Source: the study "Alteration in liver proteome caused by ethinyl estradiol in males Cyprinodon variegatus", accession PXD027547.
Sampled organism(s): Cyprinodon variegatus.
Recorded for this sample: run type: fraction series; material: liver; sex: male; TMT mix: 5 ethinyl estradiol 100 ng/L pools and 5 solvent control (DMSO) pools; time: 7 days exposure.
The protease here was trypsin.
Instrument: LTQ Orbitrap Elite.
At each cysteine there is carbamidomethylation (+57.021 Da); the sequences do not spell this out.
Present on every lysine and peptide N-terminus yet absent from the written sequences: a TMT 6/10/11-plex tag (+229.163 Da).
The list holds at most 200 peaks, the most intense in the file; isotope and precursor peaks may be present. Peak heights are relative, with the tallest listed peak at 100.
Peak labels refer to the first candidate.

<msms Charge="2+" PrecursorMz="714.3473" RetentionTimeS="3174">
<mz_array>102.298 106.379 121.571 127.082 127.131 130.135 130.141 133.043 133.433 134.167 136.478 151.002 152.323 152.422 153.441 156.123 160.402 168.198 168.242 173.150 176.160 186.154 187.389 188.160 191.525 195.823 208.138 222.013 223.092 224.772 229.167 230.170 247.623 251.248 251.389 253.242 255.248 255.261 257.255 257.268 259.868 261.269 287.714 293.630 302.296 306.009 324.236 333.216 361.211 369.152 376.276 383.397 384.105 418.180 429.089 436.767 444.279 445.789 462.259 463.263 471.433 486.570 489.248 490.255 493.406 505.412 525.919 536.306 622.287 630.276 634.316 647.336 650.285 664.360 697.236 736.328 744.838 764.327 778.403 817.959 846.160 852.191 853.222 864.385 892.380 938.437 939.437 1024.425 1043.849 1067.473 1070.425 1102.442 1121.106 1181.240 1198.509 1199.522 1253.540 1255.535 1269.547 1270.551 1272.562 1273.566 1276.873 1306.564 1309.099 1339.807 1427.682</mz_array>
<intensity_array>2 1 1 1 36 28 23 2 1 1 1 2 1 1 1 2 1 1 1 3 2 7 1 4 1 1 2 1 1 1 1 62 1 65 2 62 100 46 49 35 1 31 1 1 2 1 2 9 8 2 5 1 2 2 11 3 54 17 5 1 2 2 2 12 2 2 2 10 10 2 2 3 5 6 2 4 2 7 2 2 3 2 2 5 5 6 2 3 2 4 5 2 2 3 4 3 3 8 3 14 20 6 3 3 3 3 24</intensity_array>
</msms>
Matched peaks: y1 376.276, y2 536.306, y3 664.360, y4 778.403, y5 938.437, y6 1067.473, b1 361.211, b2 490.255, b3 650.285, b4 764.327, b5 892.380, y3-NH3 647.336, a1 333.216, a2 462.259, a3 622.287, a4 736.328, a5 864.385, precursor 1427.682, imm. C(cam) 133.043, whole tag 230.170, reporter ion 127.131, reporter ion 130.135, reporter ion 130.141, a2 isotope 463.263, y5 isotope 939.437
Plausible peptides:
- MECNQCK: 0.90
Formula: C51[13C]8H100N14[15N]2O18S3
Error: +1.9 ppm
From protein: EWS RNA-binding protein 1b (A0A3Q2D020)
Species: Cyprinodon variegatus
Neutral mass: 1426.680 Da